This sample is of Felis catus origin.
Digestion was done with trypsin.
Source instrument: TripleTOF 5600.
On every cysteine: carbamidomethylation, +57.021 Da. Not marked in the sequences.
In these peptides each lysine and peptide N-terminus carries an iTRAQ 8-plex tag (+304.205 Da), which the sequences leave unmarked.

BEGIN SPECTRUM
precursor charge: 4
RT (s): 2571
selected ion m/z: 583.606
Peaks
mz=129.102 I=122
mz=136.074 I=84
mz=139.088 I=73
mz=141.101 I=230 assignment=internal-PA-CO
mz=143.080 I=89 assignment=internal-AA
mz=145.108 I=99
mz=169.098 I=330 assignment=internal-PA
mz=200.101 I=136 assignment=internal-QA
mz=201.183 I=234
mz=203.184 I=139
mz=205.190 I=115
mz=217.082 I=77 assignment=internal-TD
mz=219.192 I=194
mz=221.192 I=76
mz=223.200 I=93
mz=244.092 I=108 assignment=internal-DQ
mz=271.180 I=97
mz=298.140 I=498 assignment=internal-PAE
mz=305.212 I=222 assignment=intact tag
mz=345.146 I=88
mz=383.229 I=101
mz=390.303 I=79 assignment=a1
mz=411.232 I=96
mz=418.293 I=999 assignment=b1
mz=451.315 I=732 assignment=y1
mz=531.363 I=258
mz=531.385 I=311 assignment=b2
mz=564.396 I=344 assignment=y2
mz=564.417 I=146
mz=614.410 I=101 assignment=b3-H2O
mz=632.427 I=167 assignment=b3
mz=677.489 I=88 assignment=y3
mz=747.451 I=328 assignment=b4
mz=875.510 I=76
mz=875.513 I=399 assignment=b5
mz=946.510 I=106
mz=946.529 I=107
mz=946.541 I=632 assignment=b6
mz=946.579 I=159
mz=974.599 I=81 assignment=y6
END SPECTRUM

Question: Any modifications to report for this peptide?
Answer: No modifications to list.

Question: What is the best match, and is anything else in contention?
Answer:
1. IITDQAIAAGVPAEIIK, 99%

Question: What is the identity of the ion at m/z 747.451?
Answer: m/z 747.451 is assigned as b4, that is, the first 4 residues (IITD), charge 1+.

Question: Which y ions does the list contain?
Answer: y1, y2, y3 and y6.